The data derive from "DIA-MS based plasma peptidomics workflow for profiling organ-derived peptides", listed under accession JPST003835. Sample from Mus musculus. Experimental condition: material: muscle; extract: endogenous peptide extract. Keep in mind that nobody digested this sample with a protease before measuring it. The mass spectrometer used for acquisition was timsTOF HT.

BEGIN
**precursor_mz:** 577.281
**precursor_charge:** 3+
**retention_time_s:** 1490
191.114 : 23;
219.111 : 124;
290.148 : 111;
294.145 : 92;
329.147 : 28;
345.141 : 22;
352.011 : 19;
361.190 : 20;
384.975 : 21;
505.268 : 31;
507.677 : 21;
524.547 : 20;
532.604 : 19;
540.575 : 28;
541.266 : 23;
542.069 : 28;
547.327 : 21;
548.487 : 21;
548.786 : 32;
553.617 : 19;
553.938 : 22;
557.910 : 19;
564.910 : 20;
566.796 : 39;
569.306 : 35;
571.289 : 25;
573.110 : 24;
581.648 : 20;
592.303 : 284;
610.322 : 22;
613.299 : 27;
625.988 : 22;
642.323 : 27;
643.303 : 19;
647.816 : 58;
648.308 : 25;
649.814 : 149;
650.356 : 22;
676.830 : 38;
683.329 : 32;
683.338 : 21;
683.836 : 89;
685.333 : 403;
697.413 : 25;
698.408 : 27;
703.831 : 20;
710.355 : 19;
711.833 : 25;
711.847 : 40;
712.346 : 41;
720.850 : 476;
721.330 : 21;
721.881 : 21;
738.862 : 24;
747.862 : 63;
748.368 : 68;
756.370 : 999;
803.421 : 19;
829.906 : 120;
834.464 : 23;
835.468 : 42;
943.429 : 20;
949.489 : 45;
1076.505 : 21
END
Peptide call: AFAAADSFDHKKFFQ
Chance of being right: 99%
PTMs: none
Molecular formula: C82H112N20O22
Theoretical neutral mass: 1728.8260 Da
Bond coverage: 12 of 14
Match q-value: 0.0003
Species: Mus musculus
Neutral mass: 1728.821 Da
Order not shown by the fragments: K12-F13, F14-Q15
Ions assigned: a2 191.114, b2 219.111, b3 290.148, y2 294.145, internal AAAD 329.147, internal AADS 345.141, b4 361.190, y8^2 548.786, y4 569.306, prec-H2O^3 571.289, y9^2 592.303, y10^2 649.814, y11-NH3^2 676.830, y11^2 685.333, y5 697.413, y12-H2O^2 711.847, y12-NH3^2 712.346, y12^2 720.850, y13-NH3^2 747.862, y13-NH3^2 13C 748.368, y13^2 756.370, y14^2 829.906, y6 834.464, y7 949.489